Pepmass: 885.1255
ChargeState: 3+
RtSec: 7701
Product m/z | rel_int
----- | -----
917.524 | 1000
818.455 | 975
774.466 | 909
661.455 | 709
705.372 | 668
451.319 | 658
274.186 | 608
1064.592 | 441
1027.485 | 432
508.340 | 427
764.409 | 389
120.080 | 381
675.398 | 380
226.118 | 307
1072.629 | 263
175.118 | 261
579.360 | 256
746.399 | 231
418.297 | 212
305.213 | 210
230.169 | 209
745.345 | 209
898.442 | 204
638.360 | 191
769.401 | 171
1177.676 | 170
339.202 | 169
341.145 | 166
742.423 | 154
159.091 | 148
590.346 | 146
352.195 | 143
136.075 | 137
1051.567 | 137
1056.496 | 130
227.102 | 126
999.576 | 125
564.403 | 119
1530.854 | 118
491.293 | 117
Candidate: (+304.21)-WFMEEIAYDITAHYPLPPR
Certainty: 0.90
Other contenders: -
Chemical formula: C120[13C]7H182N26[15N]2O32S; Theoretical neutral mass: 2652.3371 Da; Mass error: +6.6 ppm; Matched intensity: 23%; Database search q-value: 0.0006; Species: Mus musculus; Precursor neutral mass: 2652.355 Da; Residues the ladder does not order: I6-I10, T11-H13, P15-P18
Annotation:
120.080 → imm F
136.075 → imm Y
159.091 → imm W
175.118 → y1
305.213 → tag ion
352.195 → y3-17
491.293 → b1
579.360 → y5
638.360 → b2
742.423 → y6
769.401 → b3
898.442 → b4
1027.485 → b5
1051.567 → y9

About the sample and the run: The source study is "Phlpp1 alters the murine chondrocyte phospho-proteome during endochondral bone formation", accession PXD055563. The sample was sourced from Mus musculus. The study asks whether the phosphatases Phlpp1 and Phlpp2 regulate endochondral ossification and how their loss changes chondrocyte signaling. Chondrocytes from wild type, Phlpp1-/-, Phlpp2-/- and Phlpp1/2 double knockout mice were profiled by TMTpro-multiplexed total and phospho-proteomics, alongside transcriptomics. The sample: material: chondrocytes; extract: total protein (unenriched); fraction: 11. The digestion used trypsin. Measured on Orbitrap Fusion Lumos.